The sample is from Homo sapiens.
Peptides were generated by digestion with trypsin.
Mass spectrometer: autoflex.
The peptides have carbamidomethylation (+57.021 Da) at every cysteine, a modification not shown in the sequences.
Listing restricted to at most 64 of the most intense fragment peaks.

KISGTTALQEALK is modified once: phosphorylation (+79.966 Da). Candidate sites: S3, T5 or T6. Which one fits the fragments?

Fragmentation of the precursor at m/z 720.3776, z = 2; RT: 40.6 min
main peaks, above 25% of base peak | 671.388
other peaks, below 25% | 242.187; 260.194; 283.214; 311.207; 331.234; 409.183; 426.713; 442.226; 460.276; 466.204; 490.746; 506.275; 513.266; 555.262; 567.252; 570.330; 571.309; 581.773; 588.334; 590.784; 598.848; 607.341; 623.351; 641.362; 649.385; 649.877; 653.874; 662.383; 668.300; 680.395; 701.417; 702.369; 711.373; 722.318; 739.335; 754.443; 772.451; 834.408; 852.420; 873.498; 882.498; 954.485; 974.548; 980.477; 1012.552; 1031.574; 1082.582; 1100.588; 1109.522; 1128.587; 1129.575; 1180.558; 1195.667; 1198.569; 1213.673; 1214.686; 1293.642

Modification at S3 explains b_3 at 409.183, y_9 at 974.548 and y_10 at 1031.574; modification at T5 does not. There is a fit between b_3 at 409.183, y_8 at 873.498 and y_10 at 1031.574 and S3, and none between b_3 at 409.183, y_8 at 873.498 and y_10 at 1031.574 and T6. Site: S3. Peptide: KIS(ph)GTTALQEALK.

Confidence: 99%
Annotation:
mz,ion
242.187,b_2
260.194,y_2
311.207,b_3-H3PO4
331.234,y_3
409.183,b_3
426.713,b_8(2+)
442.226,internal ALQE
460.276,y_4
466.204,b_4
490.746,b_9(2+)
506.275,b_10-H3PO4(2+)
555.262,b_10(2+)
567.252,b_5
571.309,y_5-NH3
581.773,b_11-H2O(2+)
588.334,y_5
590.784,b_11(2+)
607.341,y_12-H3PO4(2+)
641.362,b_7-H3PO4
668.300,b_6
671.388,parent-H3PO4(2+)
701.417,y_6
711.373,parent-H2O(2+)
722.318,b_7-NH3
739.335,b_7
754.443,b_8-H3PO4
772.451,y_7
834.408,b_8-H2O
852.420,b_8
873.498,y_8
882.498,b_9-H3PO4
974.548,y_9
980.477,b_9
1031.574,y_10
1082.582,b_11-H3PO4
1100.588,y_11-H3PO4
1109.522,b_10
1180.558,b_11
1195.667,b_12-H3PO4
1198.569,y_11
1213.673,y_12-H3PO4
1214.686,y_12-H3PO4 iso1
1293.642,b_12